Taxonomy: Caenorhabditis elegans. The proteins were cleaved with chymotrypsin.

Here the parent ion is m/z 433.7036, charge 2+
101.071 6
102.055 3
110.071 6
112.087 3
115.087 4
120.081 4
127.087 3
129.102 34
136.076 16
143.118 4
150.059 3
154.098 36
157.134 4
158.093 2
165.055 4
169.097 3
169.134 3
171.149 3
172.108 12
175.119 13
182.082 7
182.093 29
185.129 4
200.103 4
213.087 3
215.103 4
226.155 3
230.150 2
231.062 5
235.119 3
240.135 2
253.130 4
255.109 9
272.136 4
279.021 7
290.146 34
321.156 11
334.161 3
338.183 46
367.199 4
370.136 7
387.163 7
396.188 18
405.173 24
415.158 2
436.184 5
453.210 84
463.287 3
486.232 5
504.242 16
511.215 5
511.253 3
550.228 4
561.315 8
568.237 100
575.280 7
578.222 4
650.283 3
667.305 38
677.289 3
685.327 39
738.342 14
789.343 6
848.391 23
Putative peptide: QAVDDRY (confidence 99%)
Molecular formula: C36H55N11O14
Theoretical neutral mass: 865.3930 Da
Mass error: -0.4 ppm
Matched intensity: 60%
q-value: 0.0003
Measured neutral mass: 865.393 Da
Stretches of unproven order: none
Fragment ions: y4 568.237 | y3 453.210 | y2 338.183 | b6 685.327 | y5 667.305 | b2-H2O 182.093 | b4-H2O 396.188 | Y immonium 136.076 | y6 738.342 | a2 172.108 | y2-NH3 321.156 | y1 182.082 | internal DDR 387.163 | a1 101.071 | b5-H2O 511.215 | internal VDDR 486.232 | internal DD 231.062 | y3-NH3 436.184 | b2 200.103 | internal DR 272.136 | internal VD 215.103 | y4-H2O 550.228 | y5-NH3 650.283 | R-NH3 immonium 112.087